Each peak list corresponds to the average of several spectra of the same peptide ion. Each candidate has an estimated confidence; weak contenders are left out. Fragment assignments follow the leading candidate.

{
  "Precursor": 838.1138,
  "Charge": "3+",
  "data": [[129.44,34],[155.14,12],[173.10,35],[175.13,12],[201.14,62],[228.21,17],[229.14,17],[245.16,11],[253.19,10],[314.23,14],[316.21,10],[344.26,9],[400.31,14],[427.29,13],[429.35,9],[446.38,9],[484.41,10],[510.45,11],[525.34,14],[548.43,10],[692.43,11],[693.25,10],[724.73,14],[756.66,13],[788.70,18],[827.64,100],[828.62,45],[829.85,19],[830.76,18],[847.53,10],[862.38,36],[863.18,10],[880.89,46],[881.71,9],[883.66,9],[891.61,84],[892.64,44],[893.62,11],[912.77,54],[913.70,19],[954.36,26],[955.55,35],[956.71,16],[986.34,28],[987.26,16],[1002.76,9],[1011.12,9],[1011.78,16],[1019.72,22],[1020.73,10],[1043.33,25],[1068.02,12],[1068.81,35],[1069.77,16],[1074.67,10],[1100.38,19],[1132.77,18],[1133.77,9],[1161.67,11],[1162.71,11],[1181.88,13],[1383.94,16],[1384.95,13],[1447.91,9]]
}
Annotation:
- 173.10: a_2
- 175.13: y_1
- 201.14: b_2
- 314.23: b_3
- 400.31: a_4
- 446.38: y_7^2
- 510.45: y_8^2
- 525.34: b_5-17
- 548.43: y_4
- 724.73: y_12^2
- 788.70: y_13^2
- 862.38: y_14^2
- 891.61: y_7
- 892.64: y_7+i
- 912.77: y_15^2
- 986.34: y_16^2
- 1019.72: y_8
- 1020.73: y_8+i
- 1043.33: y_17^2
- 1100.38: y_18^2
- 1132.77: y_9
- 1133.77: y_9+i
- 1447.91: y_12
Ranking:
- AELNNFTFQSDILKPFVILM(ox)R: firm, 99%
Mods: oxidation on M20; Molecular formula: C116H182N28O32S; Bond coverage: 13 of 20; Order not fixed by the main ion series: A1-E2, S10-I12, P15-V17, I18-M20

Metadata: Organism of origin: Zea mays. Acquired with HCD fragmentation. Fragment m/z values are accurate only to about 0.5.